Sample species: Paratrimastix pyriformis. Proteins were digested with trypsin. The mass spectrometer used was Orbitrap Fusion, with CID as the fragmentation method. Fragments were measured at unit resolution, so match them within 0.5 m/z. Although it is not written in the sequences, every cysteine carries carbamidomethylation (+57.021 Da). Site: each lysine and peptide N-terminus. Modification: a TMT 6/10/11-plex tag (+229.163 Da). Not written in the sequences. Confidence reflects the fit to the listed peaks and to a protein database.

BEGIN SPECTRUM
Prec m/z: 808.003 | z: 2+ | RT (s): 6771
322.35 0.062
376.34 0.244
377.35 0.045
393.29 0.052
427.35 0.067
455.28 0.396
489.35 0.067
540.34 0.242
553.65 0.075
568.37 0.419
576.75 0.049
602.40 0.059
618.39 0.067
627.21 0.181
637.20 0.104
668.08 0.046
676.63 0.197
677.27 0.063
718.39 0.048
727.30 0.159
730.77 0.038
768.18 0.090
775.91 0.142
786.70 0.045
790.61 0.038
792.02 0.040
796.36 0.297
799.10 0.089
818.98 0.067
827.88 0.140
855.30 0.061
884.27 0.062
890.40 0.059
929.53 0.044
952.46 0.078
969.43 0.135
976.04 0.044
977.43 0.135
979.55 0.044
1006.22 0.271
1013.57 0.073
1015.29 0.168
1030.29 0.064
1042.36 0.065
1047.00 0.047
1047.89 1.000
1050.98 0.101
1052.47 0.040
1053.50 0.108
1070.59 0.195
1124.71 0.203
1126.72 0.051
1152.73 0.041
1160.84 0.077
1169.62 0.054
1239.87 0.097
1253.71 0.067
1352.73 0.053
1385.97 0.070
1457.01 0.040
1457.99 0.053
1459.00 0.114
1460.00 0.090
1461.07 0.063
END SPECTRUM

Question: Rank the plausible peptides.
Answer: PQIPGYQILK
Certainty: 99%

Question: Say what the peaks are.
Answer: {"376.34": "y1", "377.35": "y1+i", "427.35": "a2", "455.28": "b2", "489.35": "y2", "540.34": "a3", "568.37": "b3", "602.40": "y3", "799.10": "precursor-H2O^2", "1013.57": "b7", "1047.89": "y7", "1126.72": "b8", "1160.84": "y8", "1239.87": "b9"}

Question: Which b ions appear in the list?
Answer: b2, b3, b7, b8 and b9.